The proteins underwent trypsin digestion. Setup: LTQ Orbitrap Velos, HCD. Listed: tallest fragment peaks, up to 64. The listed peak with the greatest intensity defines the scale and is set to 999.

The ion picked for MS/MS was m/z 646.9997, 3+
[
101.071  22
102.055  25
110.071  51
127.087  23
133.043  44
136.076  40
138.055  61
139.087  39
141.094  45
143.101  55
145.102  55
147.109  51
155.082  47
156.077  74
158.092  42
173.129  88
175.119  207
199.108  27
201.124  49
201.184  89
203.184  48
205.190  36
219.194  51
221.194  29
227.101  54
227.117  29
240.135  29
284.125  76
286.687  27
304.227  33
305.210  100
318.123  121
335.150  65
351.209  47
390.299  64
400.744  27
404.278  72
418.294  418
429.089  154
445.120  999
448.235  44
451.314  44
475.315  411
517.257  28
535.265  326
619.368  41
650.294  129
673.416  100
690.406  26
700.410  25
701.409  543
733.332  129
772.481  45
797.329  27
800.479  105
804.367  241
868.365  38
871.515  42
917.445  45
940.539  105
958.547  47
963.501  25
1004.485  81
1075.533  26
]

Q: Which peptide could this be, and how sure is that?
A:
1. (+304.21)-LGPEVASLAM(+15.99)DSLC(+57.02)R | 99%

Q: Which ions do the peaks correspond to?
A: imm(E) = 102.055 | GP-CO internal = 127.087 | imm(C(cam)) = 133.043 | GP internal = 155.082 | y1-NH3 = 158.092 | SL-CO internal = 173.129 | y1 = 175.119 | PE-CO internal = 199.108 | SL internal = 201.124 | PE internal = 227.101 | GPE internal = 284.125 | cleaved tag = 305.210 | y2-NH3 = 318.123 | y2 = 335.150 | a1 = 390.299 | b1 = 418.294 | y3 = 448.235 | b2 = 475.315 | y4-H2O = 517.257 | y4 = 535.265 | y5 = 650.294 | a4 = 673.416 | b4 = 701.409 | y6-CH4SO = 733.332 | a5 = 772.481 | y6 = 797.329 | b5 = 800.479 | y7-CH4SO = 804.367 | y7 = 868.365 | b6 = 871.515 | y8-CH4SO = 917.445 | b7-H2O = 940.539 | b7 = 958.547 | y9-CH4SO = 1004.485 | y10-CH4SO = 1075.533

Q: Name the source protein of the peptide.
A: Amine oxidase (Ppox, D3ZVN7, Rattus norvegicus), residues 165 to 179.

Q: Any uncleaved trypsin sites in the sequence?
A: None.

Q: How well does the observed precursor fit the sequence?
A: The calculated value is m/z 647.0025, and the resulting error is -4.4 ppm.